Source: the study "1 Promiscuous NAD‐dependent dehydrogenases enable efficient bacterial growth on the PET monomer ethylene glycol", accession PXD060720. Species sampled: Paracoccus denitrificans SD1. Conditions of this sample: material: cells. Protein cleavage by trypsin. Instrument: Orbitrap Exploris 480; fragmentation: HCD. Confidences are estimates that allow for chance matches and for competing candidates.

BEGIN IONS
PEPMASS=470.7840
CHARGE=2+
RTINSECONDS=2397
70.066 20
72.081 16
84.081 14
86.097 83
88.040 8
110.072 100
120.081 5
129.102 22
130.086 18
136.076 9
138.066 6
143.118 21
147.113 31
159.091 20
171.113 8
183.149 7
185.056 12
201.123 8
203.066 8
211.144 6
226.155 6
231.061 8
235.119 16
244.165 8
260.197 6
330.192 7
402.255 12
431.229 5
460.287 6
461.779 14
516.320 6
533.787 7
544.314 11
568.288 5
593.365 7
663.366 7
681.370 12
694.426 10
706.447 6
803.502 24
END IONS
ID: HPLYGLIK, confident
Molecular formula: C46H73N11O10
Theoretical neutral mass: 939.5542 Da
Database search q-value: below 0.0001
Fragment assignments: P immonium = 70.066 | K-NH3 immonium = 84.081 | L/I immonium = 86.097 | H immonium = 110.072 | y1-H2O = 129.102 | y1-NH3 = 130.086 | Y immonium = 136.076 | int. GL-CO = 143.118 | y1 = 147.113 | int. GL = 171.113 | int. PL-CO = 183.149 | int. PL = 211.144 | b2 = 235.119 | y2 = 260.197 | b3-H2O = 330.192 | y7^2+ = 402.255 | int. PLYG = 431.229 | p-H2O^2+ = 461.779 | int. PLYGL = 544.314 | b5 = 568.288 | y5 = 593.365 | b6-H2O = 663.366 | b6 = 681.370 | y6 = 706.447 | y7 = 803.502